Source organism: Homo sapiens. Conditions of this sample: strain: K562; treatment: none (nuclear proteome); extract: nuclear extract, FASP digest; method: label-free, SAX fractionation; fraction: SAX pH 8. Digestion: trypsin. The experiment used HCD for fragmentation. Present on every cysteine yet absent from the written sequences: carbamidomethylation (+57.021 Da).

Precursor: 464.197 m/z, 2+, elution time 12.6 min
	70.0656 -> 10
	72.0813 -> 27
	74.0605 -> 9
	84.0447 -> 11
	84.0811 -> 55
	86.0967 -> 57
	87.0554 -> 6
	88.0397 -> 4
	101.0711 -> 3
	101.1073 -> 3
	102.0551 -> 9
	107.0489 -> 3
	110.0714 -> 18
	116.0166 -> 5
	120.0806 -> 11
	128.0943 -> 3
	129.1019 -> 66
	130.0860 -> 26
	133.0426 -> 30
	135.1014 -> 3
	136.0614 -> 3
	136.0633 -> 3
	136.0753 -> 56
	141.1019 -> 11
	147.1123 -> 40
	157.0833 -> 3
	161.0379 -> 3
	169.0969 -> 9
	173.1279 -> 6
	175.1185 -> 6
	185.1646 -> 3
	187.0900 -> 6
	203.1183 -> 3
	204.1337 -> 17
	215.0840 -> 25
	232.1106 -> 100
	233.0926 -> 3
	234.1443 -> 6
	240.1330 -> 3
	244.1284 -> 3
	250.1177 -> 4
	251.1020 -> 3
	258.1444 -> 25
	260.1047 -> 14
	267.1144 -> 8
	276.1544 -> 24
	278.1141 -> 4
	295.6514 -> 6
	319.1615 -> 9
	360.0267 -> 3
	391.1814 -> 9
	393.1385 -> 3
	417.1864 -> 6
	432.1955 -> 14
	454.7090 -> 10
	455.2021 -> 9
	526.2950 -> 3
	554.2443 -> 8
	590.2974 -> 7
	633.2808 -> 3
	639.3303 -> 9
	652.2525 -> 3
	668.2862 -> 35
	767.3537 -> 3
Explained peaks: a2+ at 232.1106; y1-H2O+ at 129.1019; immonium Y at 136.0753; immonium K-NH3 at 84.0811; y1+ at 147.1123; y5+ at 668.2862; a1+ at 133.0426; immonium V at 72.0813; y1-NH3+ at 130.0860; y2-H2O+ at 258.1444; y2+ at 276.1544; b2+ at 260.1047; immonium E-H2O at 84.0447; immonium E at 102.0551; y3+ at 391.1814; y4+ at 554.2443; immonium N at 87.0554; NY internal at 278.1141; NY-CO internal at 250.1177; immonium D at 88.0397; NYD internal at 393.1385; y6+ at 767.3537; immonium K at 101.1073
Leading candidate: CVNYDEK (0.99)
Elemental formula: C38H58N10O15S
Monoisotopic mass: 926.3804 Da
Bonds covered: 6 of 6
Species: Homo sapiens
Precursor neutral mass: 926.379 Da
Order not shown by the fragments: none